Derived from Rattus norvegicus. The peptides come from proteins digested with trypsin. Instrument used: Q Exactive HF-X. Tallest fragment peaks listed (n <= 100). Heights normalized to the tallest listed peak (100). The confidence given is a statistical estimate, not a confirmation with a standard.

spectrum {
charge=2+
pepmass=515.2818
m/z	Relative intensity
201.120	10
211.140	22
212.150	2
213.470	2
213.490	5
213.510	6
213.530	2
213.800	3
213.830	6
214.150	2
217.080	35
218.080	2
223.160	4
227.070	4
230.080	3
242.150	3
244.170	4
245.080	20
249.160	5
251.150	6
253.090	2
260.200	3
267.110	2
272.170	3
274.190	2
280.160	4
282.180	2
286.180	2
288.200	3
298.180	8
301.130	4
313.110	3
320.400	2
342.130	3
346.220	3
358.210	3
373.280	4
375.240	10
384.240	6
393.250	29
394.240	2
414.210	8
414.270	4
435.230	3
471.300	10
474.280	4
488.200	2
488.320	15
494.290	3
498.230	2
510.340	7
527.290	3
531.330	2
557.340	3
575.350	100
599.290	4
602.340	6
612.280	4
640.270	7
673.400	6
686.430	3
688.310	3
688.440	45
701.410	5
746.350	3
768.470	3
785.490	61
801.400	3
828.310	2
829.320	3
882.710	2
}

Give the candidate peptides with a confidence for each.
DEPLSITVR (confidence 99%)

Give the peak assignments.
m/z 217.080: a2
m/z 227.070: b2-18
m/z 245.080: b2
m/z 274.190: y2
m/z 298.180: int PLS
m/z 342.130: b3
m/z 358.210: y3-17
m/z 375.240: y3
m/z 384.240: y7-18^2+
m/z 393.250: y7^2+
m/z 471.300: y4-17
m/z 488.320: y4
m/z 557.340: y5-18
m/z 575.350: y5
m/z 688.440: y6
m/z 768.470: y7-17
m/z 785.490: y7

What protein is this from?
Acyl-coenzyme A thioesterase 1 (Acot1, O88267), residues 16 to 24; number of other genes with the same peptide: 4.